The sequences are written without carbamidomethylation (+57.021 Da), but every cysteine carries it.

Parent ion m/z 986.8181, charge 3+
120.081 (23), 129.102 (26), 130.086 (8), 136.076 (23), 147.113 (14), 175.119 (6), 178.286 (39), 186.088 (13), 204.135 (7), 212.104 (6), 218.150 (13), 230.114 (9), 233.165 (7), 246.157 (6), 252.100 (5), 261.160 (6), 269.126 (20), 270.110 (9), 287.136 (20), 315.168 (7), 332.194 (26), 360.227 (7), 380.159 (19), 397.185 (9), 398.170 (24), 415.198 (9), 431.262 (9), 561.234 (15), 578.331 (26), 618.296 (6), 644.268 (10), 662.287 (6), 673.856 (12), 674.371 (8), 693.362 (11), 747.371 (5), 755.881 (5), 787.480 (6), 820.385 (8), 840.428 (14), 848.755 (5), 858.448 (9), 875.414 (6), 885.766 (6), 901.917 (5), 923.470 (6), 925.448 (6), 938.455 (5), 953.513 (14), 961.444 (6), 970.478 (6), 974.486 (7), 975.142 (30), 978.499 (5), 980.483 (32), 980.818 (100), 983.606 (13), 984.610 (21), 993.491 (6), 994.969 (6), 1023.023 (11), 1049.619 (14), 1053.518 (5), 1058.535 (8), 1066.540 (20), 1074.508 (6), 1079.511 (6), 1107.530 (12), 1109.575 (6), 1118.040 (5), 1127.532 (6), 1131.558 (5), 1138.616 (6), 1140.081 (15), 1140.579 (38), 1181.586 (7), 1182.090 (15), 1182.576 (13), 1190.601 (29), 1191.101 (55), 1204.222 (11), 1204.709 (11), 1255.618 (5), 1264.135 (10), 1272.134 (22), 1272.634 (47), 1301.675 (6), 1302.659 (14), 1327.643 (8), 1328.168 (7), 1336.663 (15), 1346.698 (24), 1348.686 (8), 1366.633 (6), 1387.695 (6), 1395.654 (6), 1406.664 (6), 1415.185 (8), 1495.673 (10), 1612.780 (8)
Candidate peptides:
* QGTQYTFSSIEREEYGKLFDFVNAK at M+1, 0.90
Calculated monoisotopic mass: 2956.4243 Da
Bond coverage: 18 of 24
Precursor neutral mass: 2957.432 Da (M+1 peak)
Order taken from the database: S9-E11, R12-Y15, G16-K17
Assignments: 120.08 -> immonium F, 129.10 -> y_1-H2O, 130.09 -> y_1-NH3, 136.08 -> immonium Y, 147.11 -> y_1, 186.09 -> b_2, 212.10 -> int TQ-H2O, 218.15 -> y_2, 230.11 -> int TQ, 233.17 -> int LF-CO, 261.16 -> int LF, 269.13 -> b_3-H2O, 270.11 -> b_3-NH3, 287.14 -> b_3, 315.17 -> y_3-NH3, 332.19 -> y_3, 397.19 -> b_4-H2O, 398.17 -> b_4-NH3, 415.20 -> b_4, 431.26 -> y_4, 561.23 -> b_5-NH3, 578.33 -> y_5, 662.29 -> b_6-NH3, 693.36 -> y_6, 840.43 -> y_7, 858.45 -> y_14^2, 953.51 -> y_8, 980.48 -> prec-H2O^3, 980.82 -> prec-NH3^3, 1023.02 -> y_17^2, 1066.54 -> y_18^2, 1131.56 -> y_19-NH3^2, 1138.62 -> y_10, 1140.08 -> y_19^2, 1140.58 -> y_19^2 13C, 1181.59 -> y_20-H2O^2, 1182.09 -> y_20-NH3^2, 1190.60 -> y_20^2, 1191.10 -> y_20^2 13C, 1272.13 -> y_21^2, 1272.63 -> y_21^2 13C, 1327.64 -> y_22-NH3^2, 1415.19 -> y_24^2

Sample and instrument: Sample origin: Mus musculus. Recorded for this sample: material: chromatoid body from testis; genotype: Smg6 germ-cell conditional knockout (Ngn3-Cre); extract: DDX4 immunoprecipitation (chromatoid body isolation). Digestion protease: trypsin. Peptides were fragmented with HCD and the spectra were recorded on LTQ Orbitrap Elite.